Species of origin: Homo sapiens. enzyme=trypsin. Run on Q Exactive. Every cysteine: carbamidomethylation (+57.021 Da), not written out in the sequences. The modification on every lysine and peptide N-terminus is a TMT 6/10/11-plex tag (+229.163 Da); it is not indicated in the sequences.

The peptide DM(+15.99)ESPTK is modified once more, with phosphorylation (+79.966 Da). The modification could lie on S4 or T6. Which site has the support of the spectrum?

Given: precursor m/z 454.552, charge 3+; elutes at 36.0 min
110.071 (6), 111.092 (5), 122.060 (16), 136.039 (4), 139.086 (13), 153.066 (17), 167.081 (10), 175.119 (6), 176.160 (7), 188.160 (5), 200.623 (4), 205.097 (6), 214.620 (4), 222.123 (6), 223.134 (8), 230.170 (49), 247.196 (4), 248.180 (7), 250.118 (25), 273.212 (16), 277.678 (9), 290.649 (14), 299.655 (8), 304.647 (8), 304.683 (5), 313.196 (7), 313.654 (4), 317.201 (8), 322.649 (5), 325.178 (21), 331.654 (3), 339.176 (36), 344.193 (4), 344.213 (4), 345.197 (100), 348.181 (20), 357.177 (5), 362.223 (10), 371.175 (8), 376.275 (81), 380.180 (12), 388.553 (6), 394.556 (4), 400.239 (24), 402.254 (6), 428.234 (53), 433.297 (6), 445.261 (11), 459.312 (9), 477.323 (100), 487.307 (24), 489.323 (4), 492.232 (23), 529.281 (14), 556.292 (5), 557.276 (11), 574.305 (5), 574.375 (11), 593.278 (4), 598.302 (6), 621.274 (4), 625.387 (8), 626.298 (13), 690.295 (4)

The residue carrying it is S4: DM(+15.99)ES(+79.97)PTK. The site that agrees with y2 at 477.323 and y3 at 574.375 is S4 and not T6.

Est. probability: 0.99
Identified fragments: 477.32 is y2; 345.20 is b1; 376.28 is y1; 428.23 is b2-CH4SO; 230.17 is cleaved tag; 492.23 is b2; 557.28 is b3-CH4SO; 574.38 is y3; 459.31 is y2-H2O; 317.20 is a1; 690.30 is b4-H3PO4; 593.28 is a3; 621.27 is b3